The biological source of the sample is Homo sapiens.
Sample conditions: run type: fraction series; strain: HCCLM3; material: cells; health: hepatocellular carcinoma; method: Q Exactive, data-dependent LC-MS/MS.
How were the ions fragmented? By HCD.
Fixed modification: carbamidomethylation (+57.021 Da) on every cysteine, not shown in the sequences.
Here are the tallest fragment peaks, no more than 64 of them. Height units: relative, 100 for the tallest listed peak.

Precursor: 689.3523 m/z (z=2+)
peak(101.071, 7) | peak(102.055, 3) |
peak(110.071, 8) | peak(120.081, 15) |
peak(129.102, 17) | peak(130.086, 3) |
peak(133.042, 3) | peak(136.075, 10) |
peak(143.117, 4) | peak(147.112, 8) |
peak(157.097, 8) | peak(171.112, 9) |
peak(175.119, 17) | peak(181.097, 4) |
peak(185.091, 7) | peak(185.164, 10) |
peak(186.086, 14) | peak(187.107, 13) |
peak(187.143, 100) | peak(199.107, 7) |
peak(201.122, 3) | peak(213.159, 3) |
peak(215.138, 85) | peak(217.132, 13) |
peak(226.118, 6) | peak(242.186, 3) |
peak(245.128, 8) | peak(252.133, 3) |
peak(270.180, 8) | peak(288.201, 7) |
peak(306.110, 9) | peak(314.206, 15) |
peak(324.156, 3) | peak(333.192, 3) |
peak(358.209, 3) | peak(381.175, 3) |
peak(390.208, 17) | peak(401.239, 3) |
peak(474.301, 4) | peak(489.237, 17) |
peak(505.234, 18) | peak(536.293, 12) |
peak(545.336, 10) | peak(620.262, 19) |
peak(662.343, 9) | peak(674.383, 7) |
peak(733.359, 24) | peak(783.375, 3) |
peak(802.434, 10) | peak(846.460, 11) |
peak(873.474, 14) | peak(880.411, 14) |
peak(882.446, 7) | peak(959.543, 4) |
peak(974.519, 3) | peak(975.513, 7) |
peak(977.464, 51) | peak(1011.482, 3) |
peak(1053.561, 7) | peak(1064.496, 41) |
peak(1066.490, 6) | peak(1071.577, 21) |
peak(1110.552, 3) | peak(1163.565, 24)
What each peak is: 175.119: y1, 390.208: y3, 505.234: y4, 620.262: y5, 880.411: y7, 977.464: y8, 489.237: y8^2, 1064.496: y9, 1163.565: y10, 215.138: b2, 314.206: b3, 401.239: b4, 873.474: b8, 187.143: a2, 157.097: internal SP-CO, 185.091: internal SP, 185.164: internal LV-CO, 187.107: internal VS, 213.159: internal LV, 217.132: internal PF-CO, 245.128: internal PF, 358.209: internal PFI, 120.081: Imm-F
Top hit: TLVSPFIDDNTR (prob. 99%)
Mods: none
Molecular formula: C60H96N16O21
Monoisotopic mass: 1376.6936 Da
Cleavages seen: 8 of 11
Taxon: Homo sapiens
Stretches of unproven order: T1-L2, F6-I7, N10-T11
Looks chimeric with: GQAGPPESLGVPTAQEASVLR, 3+, precursor 688.69. Ions: 186.086: b2, 288.201: y2, 474.301: y4, 545.336: y5, 674.383: y6, 802.434: y7, 974.519: y9, 1071.577: y10